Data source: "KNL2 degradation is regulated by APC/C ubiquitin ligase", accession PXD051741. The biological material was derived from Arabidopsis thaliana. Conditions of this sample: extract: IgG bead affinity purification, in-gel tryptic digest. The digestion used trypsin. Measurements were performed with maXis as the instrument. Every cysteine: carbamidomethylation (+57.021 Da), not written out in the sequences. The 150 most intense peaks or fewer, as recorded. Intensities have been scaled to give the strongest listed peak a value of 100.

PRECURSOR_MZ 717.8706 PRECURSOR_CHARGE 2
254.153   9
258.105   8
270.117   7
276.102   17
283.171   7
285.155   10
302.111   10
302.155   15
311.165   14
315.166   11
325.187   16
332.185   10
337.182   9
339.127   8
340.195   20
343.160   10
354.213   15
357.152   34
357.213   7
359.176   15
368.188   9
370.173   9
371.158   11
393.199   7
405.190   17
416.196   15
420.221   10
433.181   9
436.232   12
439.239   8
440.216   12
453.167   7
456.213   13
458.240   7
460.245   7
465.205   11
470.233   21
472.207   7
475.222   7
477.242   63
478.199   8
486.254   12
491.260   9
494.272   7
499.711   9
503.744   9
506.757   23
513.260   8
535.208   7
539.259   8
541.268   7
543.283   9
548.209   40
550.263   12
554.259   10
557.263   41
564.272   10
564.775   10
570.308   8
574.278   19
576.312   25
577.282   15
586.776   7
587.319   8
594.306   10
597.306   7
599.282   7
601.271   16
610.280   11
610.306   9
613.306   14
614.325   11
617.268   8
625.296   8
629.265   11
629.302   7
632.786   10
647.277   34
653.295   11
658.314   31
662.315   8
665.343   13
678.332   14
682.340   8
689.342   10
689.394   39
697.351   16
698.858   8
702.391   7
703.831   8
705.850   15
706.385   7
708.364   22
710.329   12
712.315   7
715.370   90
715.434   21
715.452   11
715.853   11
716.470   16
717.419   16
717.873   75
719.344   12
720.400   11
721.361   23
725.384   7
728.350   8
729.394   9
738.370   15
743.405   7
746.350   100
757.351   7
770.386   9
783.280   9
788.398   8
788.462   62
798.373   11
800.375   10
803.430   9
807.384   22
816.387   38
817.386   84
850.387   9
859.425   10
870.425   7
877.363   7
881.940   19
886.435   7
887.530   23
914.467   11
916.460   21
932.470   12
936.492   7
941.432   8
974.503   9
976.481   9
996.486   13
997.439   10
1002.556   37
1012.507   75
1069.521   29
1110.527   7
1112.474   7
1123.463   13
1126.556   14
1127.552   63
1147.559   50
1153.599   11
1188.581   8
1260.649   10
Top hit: no reliable match